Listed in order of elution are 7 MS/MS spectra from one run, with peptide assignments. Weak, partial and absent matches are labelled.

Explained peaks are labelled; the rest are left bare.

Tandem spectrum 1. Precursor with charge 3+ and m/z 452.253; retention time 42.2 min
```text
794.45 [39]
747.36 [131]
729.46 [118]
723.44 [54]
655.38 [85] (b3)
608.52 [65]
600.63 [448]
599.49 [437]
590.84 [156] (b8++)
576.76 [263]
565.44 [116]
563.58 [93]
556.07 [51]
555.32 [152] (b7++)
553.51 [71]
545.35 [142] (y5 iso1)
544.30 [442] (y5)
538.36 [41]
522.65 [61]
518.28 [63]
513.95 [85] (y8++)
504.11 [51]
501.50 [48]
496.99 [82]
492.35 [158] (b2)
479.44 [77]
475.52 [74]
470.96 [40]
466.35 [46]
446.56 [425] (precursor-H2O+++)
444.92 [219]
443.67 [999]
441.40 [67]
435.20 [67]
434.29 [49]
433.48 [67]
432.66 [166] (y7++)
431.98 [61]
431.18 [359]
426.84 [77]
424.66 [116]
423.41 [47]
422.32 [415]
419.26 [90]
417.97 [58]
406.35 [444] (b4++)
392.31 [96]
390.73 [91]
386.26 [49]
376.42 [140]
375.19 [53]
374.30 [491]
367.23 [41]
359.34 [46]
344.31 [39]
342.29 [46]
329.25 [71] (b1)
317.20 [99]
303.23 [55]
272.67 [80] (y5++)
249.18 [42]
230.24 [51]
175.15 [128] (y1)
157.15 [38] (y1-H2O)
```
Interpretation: [TMT6plex]-VYYRPSNAR (75%)

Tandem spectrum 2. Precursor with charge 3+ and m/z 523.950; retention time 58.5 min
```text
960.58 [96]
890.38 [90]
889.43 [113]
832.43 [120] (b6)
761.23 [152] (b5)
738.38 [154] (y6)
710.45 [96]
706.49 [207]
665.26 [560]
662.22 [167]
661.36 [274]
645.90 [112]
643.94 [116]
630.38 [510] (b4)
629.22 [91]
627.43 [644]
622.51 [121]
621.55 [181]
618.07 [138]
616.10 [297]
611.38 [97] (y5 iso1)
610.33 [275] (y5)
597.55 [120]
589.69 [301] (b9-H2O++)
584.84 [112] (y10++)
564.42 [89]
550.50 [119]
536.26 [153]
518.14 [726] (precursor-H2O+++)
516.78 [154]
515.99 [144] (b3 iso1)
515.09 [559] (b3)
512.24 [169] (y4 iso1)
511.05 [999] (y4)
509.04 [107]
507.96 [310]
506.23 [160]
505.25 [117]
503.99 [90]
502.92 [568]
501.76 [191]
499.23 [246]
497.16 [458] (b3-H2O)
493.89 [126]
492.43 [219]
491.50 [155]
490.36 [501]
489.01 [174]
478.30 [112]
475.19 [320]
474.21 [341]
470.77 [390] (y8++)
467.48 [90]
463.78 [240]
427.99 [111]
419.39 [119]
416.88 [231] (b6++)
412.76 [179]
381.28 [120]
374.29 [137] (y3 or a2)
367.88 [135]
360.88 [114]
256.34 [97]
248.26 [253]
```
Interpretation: [TMT6plex]-ATIDMAQVHQAR (85%)
Calculated monoisotopic mass: 1568.8296 Da
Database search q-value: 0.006
Protein match: Nitrilase (PAPYR_5377, A0ABQ8UI06)
Residues the ladder does not order: A1-T2, H9-R12

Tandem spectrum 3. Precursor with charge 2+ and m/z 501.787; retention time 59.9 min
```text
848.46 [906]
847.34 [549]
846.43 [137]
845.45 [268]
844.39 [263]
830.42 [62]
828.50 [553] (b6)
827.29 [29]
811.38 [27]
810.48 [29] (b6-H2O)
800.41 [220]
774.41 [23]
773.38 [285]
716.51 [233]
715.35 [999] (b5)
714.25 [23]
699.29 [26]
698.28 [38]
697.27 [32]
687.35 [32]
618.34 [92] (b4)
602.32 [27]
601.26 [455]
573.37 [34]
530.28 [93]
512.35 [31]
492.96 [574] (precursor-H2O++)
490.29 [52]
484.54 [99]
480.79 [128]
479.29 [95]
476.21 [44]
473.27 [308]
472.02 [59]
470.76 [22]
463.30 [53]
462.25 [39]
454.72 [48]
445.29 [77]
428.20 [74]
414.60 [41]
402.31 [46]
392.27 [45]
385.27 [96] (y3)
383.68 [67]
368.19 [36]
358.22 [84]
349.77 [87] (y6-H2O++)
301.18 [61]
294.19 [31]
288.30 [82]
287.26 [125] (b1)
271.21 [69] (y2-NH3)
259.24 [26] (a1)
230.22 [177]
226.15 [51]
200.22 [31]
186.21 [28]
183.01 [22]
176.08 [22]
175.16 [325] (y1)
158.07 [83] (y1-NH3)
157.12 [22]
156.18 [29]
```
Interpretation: [TMT6plex]-GM[Oxidation]PSPIR (35%)

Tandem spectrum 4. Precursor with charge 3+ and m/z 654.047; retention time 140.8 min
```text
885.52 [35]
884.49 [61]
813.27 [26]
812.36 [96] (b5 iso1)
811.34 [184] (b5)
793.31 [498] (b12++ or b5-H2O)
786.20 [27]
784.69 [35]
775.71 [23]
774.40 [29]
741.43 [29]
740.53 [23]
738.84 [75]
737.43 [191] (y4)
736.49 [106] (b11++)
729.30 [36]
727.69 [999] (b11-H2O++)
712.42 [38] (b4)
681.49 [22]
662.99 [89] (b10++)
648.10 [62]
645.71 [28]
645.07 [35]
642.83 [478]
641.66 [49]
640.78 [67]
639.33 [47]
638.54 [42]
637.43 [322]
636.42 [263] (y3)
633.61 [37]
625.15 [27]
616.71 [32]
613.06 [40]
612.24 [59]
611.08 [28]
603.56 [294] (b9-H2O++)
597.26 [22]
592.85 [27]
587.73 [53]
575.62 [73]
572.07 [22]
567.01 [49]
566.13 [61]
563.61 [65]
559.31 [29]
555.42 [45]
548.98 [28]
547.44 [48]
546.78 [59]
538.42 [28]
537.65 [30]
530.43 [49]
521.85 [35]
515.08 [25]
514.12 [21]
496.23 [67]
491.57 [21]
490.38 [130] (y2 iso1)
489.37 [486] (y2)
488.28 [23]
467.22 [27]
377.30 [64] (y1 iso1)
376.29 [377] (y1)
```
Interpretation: [TMT6plex]-YTMSVPTTLTFLK[TMT6plex] (85%)
Calculated monoisotopic mass: 1959.1157 Da
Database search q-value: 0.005
Protein match: G2/mitotic-specific cyclin-B (PAPYR_103, A0ABQ8UVI8)
Residues the ladder does not order: Y1-S4, P6-L9

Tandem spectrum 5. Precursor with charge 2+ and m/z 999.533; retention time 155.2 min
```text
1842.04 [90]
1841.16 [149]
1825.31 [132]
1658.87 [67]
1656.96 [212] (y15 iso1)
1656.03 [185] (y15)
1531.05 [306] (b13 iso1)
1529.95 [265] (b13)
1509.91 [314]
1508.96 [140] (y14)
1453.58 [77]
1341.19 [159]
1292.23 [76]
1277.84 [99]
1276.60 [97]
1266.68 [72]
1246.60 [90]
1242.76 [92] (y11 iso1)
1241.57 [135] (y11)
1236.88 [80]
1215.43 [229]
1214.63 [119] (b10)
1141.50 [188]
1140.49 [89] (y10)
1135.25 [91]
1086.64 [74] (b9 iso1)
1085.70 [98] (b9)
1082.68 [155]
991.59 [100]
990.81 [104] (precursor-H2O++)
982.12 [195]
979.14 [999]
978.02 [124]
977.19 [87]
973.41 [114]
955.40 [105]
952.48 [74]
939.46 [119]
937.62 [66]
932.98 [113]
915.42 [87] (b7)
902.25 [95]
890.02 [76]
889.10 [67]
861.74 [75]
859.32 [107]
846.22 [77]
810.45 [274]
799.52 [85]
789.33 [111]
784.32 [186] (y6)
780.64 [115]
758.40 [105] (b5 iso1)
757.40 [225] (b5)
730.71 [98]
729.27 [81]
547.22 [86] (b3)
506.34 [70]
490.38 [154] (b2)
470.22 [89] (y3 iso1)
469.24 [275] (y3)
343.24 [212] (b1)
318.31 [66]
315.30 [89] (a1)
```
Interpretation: [TMT6plex]-LFGPLTGGLESIDMYR (98%)
Calculated monoisotopic mass: 1997.0495 Da
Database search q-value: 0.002
Protein match: DNA double-strand break repair Rad50 ATPase (PAPYR_5885, A0ABQ8UKV2)
Residues the ladder does not order: P4-L5, G8-L9, S11-D13, M14-R16

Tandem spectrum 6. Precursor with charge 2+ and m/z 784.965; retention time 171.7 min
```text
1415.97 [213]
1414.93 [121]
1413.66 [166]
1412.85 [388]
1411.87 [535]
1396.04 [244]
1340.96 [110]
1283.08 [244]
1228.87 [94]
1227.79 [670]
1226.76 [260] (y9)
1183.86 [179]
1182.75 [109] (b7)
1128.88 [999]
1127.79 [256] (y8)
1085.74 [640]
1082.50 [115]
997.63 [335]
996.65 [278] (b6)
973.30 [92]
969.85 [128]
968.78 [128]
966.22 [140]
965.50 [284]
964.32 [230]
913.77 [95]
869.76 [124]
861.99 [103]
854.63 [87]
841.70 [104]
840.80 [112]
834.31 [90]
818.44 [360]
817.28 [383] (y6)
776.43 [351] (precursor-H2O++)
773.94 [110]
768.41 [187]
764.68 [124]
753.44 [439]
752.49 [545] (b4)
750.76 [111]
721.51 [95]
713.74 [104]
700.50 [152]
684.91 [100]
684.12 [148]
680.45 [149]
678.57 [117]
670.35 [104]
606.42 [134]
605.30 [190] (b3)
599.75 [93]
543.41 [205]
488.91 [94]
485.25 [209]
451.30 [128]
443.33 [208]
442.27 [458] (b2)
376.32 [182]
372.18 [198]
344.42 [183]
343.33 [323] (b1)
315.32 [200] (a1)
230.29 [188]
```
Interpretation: [TMT6plex]-LVYFPFWVIR (80%)

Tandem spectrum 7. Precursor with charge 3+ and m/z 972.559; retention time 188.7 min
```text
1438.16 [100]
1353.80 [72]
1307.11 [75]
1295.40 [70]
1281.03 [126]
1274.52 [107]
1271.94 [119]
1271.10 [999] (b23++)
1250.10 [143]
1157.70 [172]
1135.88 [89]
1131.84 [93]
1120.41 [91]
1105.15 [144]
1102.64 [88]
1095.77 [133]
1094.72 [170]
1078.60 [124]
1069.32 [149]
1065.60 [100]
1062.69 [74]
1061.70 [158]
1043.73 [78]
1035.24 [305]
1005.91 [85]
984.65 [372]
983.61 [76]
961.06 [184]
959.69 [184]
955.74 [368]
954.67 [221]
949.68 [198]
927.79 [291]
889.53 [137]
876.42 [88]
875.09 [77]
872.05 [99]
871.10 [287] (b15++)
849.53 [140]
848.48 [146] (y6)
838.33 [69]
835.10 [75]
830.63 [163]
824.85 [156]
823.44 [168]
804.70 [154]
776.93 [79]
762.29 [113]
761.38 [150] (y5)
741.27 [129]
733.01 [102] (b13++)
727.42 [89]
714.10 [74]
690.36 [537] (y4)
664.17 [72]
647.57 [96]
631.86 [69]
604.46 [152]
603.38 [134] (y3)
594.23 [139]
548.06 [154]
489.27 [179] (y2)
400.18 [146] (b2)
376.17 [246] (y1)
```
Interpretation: [TMT6plex]-AVPLADANLSVALM[Oxidation]ELITSASNLK[TMT6plex] (90%)
Calculated monoisotopic mass: 2914.6455 Da
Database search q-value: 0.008
Protein match: 13 kDa ribonucleoprotein-associated protein (PAPYR_1840, A0ABQ8USA7)
Residues the ladder does not order: A1-V2, P3-L13, M14-E15, L16-T18

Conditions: Origin (species): Paratrimastix pyriformis. Recorded for this sample: material: cells; tmt channels: differential centrifugation subcellular fractions (LOPIT). Peptides were produced with trypsin as the protease. Note that the data were acquired on Orbitrap Fusion with CID fragmentation. MS2 resolution: low (0.5 m/z tolerance).